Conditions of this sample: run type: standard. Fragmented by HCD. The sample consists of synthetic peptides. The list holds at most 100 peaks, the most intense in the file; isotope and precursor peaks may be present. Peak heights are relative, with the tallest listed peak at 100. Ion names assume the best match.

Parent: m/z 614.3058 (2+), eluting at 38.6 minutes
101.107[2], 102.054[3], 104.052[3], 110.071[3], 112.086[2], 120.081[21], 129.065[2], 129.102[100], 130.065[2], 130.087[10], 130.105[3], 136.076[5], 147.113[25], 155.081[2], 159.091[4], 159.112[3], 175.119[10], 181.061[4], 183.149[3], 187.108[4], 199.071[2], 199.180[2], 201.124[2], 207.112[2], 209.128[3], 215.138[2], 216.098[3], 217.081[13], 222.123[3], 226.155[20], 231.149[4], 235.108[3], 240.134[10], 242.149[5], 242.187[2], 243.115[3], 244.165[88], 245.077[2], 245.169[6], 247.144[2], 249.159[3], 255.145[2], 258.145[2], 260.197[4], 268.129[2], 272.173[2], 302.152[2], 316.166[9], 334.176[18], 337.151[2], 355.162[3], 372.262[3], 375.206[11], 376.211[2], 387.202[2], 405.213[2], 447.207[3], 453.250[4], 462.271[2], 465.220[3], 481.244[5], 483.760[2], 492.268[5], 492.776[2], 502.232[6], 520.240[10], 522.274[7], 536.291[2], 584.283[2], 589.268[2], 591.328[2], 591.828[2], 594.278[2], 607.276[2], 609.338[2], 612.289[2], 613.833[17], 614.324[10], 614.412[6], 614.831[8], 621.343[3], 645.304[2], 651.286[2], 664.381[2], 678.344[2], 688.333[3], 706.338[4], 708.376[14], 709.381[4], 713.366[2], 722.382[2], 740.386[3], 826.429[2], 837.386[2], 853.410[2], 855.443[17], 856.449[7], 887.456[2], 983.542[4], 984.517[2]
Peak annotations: 147.113 y1, 244.165 y2, 375.206 y3, 522.274 y4, 621.343 y5, 708.376 y6, 855.443 y7, 983.542 y8, 492.268 y8 2+, 245.077 b2, 520.240 b4, 607.276 b5, 706.338 b6, 853.410 b7, 129.102 y1-H2O, 130.087 y1-NH3, 226.155 y2-H2O, 483.760 y8-NH3 2+, 355.162 b3-H2O, 502.232 b4-H2O, 589.268 b5-H2O, 688.333 b6-H2O, 217.081 a2, 678.344 a6, 159.112 internal SV-CO, 187.108 internal SV, 207.112 internal FS-CO, 235.108 internal FS, 240.134 internal EK-H2O, 247.144 internal VF, 258.145 internal EK, 316.166 internal FSV-H2O, 334.176 internal FSV, 387.202 internal EKF-H2O, 405.213 internal EKF, 462.271 internal KFSV, 465.220 internal SVFM, 481.244 internal FSVF, 101.107 immonium K, 102.054 immonium E, 104.052 immonium M, 120.081 immonium F, 130.105 y1-H2O M+1, 245.169 y2 M+1, 376.211 y3 M+1, 709.381 y6 M+1, 856.449 y7 M+1
Best hit: DEKFSVFMPK - firm, 99%
Elemental formula: C57H86N12O16S | Calculated mass: 1226.6005 Da | Precursor error: -2.8 ppm | Intensity explained: 73% | Bond coverage: 8 of 9 | Observed mass: 1226.597 Da | Order taken from the database: D1-E2